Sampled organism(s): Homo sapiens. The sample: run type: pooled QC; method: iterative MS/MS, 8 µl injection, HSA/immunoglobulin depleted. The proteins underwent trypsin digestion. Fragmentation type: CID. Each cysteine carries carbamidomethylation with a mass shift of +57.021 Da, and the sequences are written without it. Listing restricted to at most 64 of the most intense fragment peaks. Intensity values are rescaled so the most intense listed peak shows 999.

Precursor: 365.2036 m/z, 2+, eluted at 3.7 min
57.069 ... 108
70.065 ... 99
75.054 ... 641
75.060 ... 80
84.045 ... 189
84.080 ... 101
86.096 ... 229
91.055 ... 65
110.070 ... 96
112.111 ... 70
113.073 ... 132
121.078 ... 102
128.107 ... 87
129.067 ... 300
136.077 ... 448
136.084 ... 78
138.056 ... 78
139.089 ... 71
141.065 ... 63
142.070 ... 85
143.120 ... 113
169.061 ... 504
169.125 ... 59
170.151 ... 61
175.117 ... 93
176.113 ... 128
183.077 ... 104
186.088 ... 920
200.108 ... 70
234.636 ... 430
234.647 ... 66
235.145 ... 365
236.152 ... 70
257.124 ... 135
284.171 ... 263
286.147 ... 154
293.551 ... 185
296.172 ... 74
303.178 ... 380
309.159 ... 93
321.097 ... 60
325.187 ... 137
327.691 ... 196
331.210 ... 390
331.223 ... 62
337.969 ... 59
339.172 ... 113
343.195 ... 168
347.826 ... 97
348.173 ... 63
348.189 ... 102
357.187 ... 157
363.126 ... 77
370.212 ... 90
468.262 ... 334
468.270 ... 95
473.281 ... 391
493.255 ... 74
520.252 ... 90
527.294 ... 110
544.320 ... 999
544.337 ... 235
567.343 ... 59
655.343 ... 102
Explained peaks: 544.32 -> y(5), 186.09 -> b(2), 169.06 -> b(2)-NH3, 473.28 -> y(4), 303.18 -> y(2), 86.10 -> imm L/I, 84.05 -> imm Q-NH3, 286.15 -> y(2)-NH3, 257.12 -> b(3), 527.29 -> y(5)-NH3, 655.34 -> y(6)-NH3, 175.12 -> y(1)
Suggested sequence: GQAGLQR (prob. 75%)
Measured neutral mass: 728.393 Da